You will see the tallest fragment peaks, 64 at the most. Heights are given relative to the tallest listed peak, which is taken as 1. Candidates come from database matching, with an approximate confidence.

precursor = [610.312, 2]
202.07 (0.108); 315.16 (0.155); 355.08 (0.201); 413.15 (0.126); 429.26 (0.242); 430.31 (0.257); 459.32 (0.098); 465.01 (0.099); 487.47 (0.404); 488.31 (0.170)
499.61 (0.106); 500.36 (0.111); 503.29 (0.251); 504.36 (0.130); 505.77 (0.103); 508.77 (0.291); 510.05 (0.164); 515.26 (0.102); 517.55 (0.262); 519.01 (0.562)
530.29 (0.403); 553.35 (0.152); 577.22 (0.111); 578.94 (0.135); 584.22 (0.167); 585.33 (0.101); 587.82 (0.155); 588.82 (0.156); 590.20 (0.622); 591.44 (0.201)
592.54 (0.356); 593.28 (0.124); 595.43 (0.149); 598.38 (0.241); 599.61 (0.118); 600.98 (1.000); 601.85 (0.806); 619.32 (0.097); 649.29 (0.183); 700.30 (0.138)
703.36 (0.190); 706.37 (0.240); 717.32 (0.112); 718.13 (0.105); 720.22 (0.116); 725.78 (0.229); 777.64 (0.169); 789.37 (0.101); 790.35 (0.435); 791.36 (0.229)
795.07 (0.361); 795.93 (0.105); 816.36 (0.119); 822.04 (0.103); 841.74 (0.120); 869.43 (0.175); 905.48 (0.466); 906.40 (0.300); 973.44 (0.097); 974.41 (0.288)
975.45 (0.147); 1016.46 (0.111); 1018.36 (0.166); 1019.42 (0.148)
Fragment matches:
202.07 b2
315.16 b3
413.15 b4-NH3
429.26 y4-NH3
430.31 b4
503.29 y5
510.05 y10²⁺
590.20 y6
600.98 parent-H2O²⁺
700.30 b7-NH3
703.36 y7
717.32 b7
790.35 y8
791.36 y8 13C
905.48 y9
906.40 y9 13C
1018.36 y10
Candidate: SNLDSISGDIAK
Conf.: 99%
Theoretical neutral mass: 1218.6092 Da; Backbone bonds with an ion: 6 of 11; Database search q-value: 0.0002; Source protein: Uncharacterized protein (KP509_36G009700, A0A8T2QB01); Residues: 93-104; Species: Ceratopteris richardii; Measured neutral mass: 1218.609 Da; Order taken from the database: S1-N2, G8-K12

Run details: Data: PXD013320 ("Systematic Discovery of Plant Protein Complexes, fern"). The sample derives from Ceratopteris richardii. Frozen fronds powdered, extracted in Tris/NaCl/NP40 buffer, fractionated by SEC (BioSep SEC-s4000), SP3 bead digestion with trypsin, C18 desalting, Orbitrap Fusion data-dependent CID, 75 min gradient. The sample: run type: fraction series; material: frond extract; extract: native extract, size exclusion chromatography. Digestion enzyme: trypsin. Acquired on Orbitrap Fusion. Fragment masses are of low resolution, good to about 0.5 m/z.